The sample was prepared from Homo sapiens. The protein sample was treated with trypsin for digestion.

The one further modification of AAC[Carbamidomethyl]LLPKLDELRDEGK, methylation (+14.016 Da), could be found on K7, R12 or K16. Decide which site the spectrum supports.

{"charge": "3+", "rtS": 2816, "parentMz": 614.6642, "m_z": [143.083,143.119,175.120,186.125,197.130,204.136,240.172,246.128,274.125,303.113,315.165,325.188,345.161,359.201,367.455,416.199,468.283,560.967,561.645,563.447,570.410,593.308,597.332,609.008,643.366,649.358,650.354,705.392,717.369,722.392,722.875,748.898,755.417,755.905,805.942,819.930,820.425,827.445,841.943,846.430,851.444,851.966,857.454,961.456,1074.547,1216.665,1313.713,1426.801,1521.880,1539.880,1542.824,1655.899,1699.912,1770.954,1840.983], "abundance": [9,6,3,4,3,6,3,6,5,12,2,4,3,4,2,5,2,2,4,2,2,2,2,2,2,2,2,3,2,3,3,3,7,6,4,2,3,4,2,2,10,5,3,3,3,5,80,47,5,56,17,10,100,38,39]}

Answer: K7 (AAC[Carbamidomethyl]LLPK[Methyl]LDELRDEGK). y6^2 at 359.201, y8 at 961.456 and y9 at 1074.547: consistent with K7, not with R12. What is seen for y2 at 204.136, y6^2 at 359.201 and b13^2 at 755.417 fits K7 and does not fit K16.

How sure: 90%
Fragment annotation:
1699.912	y14
1313.713	y11
1539.880	y13
1426.801	y12
1770.954	y15
303.113	b3
143.083	b2
755.417	b13^2
204.136	y2
246.128	C[Carbamidomethyl]L-CO internal
274.125	C[Carbamidomethyl]L internal
1216.665	y10
1521.880	y13-H2O
416.199	b4
359.201	y6^2
186.125	y2-H2O
820.425	b14^2 isotope
345.161	AC[Carbamidomethyl]L internal
705.392	y12-NH3^2
1074.547	y9
961.456	y8
240.172	PK[Methyl] internal
846.430	y7
841.943	y14-NH3^2
597.332	PK[Methyl]LDE internal
819.930	b14^2
468.283	PK[Methyl]LD internal
315.165	y3-H2O